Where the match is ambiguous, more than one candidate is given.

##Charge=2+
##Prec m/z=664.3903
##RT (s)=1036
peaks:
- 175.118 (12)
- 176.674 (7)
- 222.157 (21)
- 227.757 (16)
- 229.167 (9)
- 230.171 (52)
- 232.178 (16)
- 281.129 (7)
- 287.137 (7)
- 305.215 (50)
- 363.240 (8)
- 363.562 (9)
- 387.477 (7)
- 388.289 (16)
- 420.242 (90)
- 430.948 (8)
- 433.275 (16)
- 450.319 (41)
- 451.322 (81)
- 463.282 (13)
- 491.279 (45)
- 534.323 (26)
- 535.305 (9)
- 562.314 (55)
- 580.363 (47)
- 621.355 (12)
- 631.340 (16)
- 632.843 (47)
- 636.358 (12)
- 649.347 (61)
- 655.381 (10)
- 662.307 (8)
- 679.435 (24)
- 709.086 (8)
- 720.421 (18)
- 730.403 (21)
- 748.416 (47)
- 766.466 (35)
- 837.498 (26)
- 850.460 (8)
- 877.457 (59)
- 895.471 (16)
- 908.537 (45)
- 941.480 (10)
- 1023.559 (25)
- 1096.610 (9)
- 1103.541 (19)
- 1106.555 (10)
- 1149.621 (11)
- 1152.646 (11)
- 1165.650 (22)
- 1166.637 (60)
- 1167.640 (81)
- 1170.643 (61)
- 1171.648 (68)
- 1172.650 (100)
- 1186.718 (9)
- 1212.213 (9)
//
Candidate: [+304.2071]-DAASVEK[+304.2071]
Est. probability: 0.99
Mods: a TMTpro tag on the N-terminus and a TMTpro tag on K7; Theoretical neutral mass: 1326.7640 Da; Precursor error: +1.5 ppm; Species: Homo sapiens; Stretches of unproven order: none
What each peak is: 305.215 cleaved tag, 420.242 b1+, 451.322 y1+, 463.282 a2+, 491.279 b2+, 534.323 a3+, 562.314 b3+, 580.363 y2+, 621.355 a4+, 631.340 b4-H2O+, 649.347 b4+, 655.381 parent-H2O++, 679.435 y3+, 720.421 a5+, 730.403 b5-H2O+, 748.416 b5+, 766.466 y4+, 837.498 y5+, 877.457 b6+, 908.537 y6+

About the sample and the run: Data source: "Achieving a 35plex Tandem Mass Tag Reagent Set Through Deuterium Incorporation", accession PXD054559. The biological material was derived from Homo sapiens. Sample conditions: material: cells. Proteolysis was carried out with trypsin. The fragments were produced by HCD.